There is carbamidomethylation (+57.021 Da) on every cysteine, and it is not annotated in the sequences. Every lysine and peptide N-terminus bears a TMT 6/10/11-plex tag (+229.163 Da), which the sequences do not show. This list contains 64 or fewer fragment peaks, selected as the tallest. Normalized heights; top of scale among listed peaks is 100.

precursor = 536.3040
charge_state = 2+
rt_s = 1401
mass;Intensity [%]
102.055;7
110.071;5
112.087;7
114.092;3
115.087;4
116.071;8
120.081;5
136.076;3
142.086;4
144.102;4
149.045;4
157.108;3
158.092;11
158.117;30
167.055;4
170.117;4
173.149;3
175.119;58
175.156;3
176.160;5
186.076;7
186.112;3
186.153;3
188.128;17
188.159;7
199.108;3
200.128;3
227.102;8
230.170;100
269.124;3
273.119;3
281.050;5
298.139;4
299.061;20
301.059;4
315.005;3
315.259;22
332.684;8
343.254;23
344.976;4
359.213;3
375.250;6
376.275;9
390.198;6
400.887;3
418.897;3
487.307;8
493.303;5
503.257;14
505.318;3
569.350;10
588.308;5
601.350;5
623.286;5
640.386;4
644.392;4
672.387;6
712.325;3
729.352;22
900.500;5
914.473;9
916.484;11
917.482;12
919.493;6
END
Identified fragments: tag ion at 230.170 | y1 at 175.119 | b1 at 343.254 | y6 at 729.352 | a1 at 315.259 | y4 at 503.257 | y1-17 at 158.092 | b3 at 569.350 | imm E at 102.055 | imm R-17 at 112.087 | int(PEA) at 298.139 | b4 at 640.386 | y1-18 at 157.108 | y6-17 at 712.325
Hits:
* IPEAQER - favoured

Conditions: Species of origin: Mus musculus. Sample details: strain: C57BL/6 background; material: tibialis anterior muscle; health: mixed: healthy and Duchenne muscular dystrophy models; multiplexed genotypes: wild type, mdx, mdx52 (3 mice each); fraction: IEF fraction 51. Digestion protease: trypsin. Instrument and fragmentation method: Q Exactive, HCD.